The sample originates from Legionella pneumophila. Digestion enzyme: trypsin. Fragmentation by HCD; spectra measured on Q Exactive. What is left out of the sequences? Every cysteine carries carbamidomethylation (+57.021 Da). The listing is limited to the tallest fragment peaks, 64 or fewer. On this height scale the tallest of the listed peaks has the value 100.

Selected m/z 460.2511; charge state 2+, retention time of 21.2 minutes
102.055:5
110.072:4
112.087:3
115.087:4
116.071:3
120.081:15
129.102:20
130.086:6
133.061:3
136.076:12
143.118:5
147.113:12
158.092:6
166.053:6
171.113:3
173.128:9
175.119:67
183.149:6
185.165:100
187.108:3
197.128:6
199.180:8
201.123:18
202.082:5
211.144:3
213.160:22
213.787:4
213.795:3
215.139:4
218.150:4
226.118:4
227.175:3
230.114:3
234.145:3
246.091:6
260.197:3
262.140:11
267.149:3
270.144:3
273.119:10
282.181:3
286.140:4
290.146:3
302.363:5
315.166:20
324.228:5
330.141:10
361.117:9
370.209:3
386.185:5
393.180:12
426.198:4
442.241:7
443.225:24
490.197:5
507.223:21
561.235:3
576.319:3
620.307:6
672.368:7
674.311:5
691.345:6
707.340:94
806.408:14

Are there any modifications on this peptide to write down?
No modification to report.

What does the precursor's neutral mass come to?
By the relation M = (m/z − 1.00728) × 2, M is 918.488 Da.

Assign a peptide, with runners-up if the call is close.
LVSINMDK
Estimated probability: 0.99

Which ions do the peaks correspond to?
y1-H2O at 129.102 | y1-NH3 at 130.086 | y1 at 147.113 | int SI-CO at 173.128 | a2 at 185.165 | int VS at 187.108 | int SI at 201.123 | b2 at 213.160 | int NM at 246.091 | y2 at 262.140 | b3-H2O at 282.181 | int SIN at 315.166 | int NMD at 361.117 | y3 at 393.180 | y4-NH3 at 490.197 | y4 at 507.223 | y5 at 620.307 | y6 at 707.340 | y7 at 806.408